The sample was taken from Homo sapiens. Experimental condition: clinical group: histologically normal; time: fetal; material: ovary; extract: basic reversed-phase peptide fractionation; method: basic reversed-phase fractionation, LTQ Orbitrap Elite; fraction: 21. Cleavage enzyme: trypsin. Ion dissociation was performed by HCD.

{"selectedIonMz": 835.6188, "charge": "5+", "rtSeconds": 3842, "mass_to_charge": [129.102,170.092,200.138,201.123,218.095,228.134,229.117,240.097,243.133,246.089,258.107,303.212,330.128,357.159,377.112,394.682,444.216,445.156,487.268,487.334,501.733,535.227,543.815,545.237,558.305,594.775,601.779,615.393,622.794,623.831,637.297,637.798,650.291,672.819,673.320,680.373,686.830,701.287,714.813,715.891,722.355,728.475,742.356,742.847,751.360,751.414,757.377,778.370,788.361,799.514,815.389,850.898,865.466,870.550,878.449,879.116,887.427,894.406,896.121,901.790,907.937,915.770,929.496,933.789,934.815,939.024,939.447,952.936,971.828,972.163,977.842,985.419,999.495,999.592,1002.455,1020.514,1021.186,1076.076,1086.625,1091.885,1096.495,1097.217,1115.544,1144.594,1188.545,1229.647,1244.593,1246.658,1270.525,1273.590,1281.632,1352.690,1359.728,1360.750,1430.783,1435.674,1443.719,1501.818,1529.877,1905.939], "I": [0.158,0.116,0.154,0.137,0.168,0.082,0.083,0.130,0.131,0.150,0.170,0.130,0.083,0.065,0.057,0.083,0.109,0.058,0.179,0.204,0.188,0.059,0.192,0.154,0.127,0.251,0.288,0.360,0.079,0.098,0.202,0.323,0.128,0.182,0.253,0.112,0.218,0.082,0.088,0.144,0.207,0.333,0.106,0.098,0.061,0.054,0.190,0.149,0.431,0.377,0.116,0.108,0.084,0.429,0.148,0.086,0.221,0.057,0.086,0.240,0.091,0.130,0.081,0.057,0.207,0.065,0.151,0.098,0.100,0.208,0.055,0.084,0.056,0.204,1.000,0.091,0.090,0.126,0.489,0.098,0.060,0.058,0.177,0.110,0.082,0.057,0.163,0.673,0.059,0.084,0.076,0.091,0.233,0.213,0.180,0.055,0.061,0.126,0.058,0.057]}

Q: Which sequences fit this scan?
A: NMKLADDVDLEQVANETHGHVGADLAALC[+57.0215]SEAALQAIRK
Estimated probability: 0.99

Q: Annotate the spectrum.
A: 1002.455 [b9+]; 1246.658 [y11+]; 1086.625 [y10+]; 788.361 [b7+]; 870.550 [y8+]; 799.514 [y7+]; 615.393 [y5+]; 728.475 [y6+]; 901.790 [y26+++]; 1359.728 [y12+]; 887.427 [b8+]; 686.830 [b12++]; 934.815 [y27+++]; 487.334 [y4+]; 999.592 [y9+]; 543.815 [y10++]; 501.733 [b9++]; 1430.783 [y13+]; 487.268 [b4+]; 1115.544 [b10+]; 258.107 [internal EQ]; 218.095 [a2+]; 1244.593 [b11+]; 129.102 [y1-H2O+]; 200.138 [y3-NH3++]; 246.089 [b2+]; 715.891 [y13++]; 201.123 [internal DL-CO]; 243.133 [internal LE]; 303.212 [y2+]; 240.097 [internal EQ-H2O]; 558.305 [b5+]; 1076.076 [y21++]; 1501.818 [y14+]; 680.373 [y12++]; 1144.594 [y22++]; 444.216 [b8++]; 623.831 [y11++]; 1020.514 [y29+++]; 865.466 [y16++]; 985.419 [b9-NH3+]; 394.682 [b7++]; 229.117 [internal DL]; 330.128 [internal DDV]; 228.134 [internal QV]; 929.496 [y18++]; 622.794 [b11++]; 357.159 [b3-NH3+]; 445.156 [internal DDVD]; 377.112 [internal C[+57.0215]SE]; 751.414 [y14++]

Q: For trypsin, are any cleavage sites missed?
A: The number of missed sites is 2: after K3 and R38.

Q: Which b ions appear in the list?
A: b2, b4, b5, b7, b8, b9, b10, b11 and b12.

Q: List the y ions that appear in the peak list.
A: y2, y4, y5, y6, y7, y8, y9, y10, y11, y12, y13, y14, y16, y18, y21, y22, y26, y27 and y29.